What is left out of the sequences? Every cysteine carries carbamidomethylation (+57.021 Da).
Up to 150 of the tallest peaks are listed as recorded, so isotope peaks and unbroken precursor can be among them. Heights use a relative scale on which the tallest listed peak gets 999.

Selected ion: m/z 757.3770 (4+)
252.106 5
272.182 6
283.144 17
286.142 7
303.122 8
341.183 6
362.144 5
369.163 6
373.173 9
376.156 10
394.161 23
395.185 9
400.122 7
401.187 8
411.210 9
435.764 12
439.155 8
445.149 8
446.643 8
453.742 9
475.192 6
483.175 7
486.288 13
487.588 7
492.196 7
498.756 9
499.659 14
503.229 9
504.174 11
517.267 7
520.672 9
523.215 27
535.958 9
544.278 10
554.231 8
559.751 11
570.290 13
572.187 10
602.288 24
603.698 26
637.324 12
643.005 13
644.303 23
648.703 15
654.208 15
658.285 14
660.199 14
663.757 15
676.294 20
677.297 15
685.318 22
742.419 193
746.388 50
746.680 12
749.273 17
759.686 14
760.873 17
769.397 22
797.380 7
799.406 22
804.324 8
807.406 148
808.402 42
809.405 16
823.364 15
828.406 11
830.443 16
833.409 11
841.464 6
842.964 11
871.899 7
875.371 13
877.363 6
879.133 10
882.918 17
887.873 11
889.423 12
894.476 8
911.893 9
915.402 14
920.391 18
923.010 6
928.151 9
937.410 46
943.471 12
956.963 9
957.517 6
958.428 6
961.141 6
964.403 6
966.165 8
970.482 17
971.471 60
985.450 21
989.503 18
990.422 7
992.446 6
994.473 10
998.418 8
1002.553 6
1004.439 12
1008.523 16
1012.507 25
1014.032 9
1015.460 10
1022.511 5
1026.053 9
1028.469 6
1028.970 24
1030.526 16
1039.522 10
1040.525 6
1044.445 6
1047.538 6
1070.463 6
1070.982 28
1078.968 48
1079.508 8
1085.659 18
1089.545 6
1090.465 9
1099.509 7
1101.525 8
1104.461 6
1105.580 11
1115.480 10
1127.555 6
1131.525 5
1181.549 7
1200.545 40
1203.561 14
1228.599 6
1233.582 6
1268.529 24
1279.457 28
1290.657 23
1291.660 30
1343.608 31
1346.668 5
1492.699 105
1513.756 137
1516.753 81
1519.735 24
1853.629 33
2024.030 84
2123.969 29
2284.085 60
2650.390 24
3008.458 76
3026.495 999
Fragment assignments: y7^2+ 435.764 | y8^2+ 486.288 | b4 504.174 | y16^3+ 643.005 | y6 742.419 | b7 804.324 | b8 875.371 | b9-H2O 985.450 | y17^2+ 1012.507 | b18^2+ 1028.469 | b19-NH3^2+ 1070.463 | b12 1343.608 | y17 2024.030 | prec 3026.495
Proposed sequence: MNEEKGDAKPDKFSYSDLTKPLTQQR
Confidence: high
Modified residues: none | Calculated monoisotopic mass: 3025.4815 Da | Intensity explained: 37% | Cleavages seen: 9 of 25 | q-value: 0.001 | Source protein: tRNA uridine 5-carboxymethylaminomethyl modification enzyme MnmG (mnmG, A5FL86) | Protein positions: 214-239 | Organism: Flavobacterium johnsoniae | Measured neutral mass: 3025.479 Da

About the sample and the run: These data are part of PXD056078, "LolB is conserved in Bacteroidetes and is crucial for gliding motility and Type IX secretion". Organism of origin: Flavobacterium johnsoniae. The proteins underwent trypsin digestion. Spectrometer: timsTOF Pro.